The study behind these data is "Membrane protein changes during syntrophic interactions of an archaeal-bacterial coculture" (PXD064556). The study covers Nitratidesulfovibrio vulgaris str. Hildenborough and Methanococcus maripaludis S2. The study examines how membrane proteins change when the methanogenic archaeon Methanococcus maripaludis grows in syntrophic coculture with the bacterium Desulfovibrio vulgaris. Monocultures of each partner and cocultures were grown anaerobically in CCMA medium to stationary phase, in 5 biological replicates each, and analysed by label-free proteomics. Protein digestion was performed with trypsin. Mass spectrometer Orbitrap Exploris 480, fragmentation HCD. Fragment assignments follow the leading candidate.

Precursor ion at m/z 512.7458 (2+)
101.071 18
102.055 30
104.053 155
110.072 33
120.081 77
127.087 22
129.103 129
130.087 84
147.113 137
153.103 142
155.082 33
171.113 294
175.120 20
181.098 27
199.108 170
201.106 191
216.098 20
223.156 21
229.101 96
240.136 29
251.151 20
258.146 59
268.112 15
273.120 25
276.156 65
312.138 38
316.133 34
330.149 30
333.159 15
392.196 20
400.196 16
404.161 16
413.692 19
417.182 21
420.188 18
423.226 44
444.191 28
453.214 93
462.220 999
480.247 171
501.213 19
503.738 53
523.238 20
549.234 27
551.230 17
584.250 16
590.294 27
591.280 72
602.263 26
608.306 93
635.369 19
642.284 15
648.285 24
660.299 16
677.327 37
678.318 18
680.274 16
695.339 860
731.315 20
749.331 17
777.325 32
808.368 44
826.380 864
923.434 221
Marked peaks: 101.07 is imm Q, 102.06 is imm E, 104.05 is imm M, 120.08 is imm F, 129.10 is y1-H2O, 130.09 is y1-NH3, 147.11 is y1, 171.11 is a2, 181.10 is b2-H2O, 199.11 is b2, 201.11 is internal PM-CO, 216.10 is internal SQ, 229.10 is internal PM, 258.15 is y2-H2O, 273.12 is internal SQG, 276.16 is y2, 312.14 is b3-H2O, 316.13 is internal PMS, 330.15 is b3, 333.16 is internal QGF, 404.16 is internal MSQG, 413.69 is y7++, 417.18 is b4, 420.19 is internal SQGF, 423.23 is y3, 444.19 is internal PMSQ, 453.21 is y8-H2O++, 462.22 is y8++, 480.25 is y4, 501.21 is internal PMSQG, 503.74 is parent-H2O++, 584.25 is b6-H2O, 590.29 is y5-H2O, 591.28 is y5-NH3, 602.26 is b6, 608.31 is y5, 648.29 is internal PMSQGF, 677.33 is y6-H2O, 678.32 is y6-NH3, 695.34 is y6, 731.32 is b7-H2O, 749.33 is b7, 808.37 is y7-H2O, 826.38 is y7, 923.43 is y8
Proposed peptide: TPMSQGFEK
Estimated probability: 0.99
PTMs: none; Calculated mass: 1023.4695 Da; Precursor error: +7.3 ppm; Intensity explained: 91%; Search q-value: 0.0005; Source protein: OmpA family protein (DVU_1422, Q72C62); Species: Nitratidesulfovibrio vulgaris; Measured neutral mass: 1023.477 Da; Order not fixed by the main ion series: none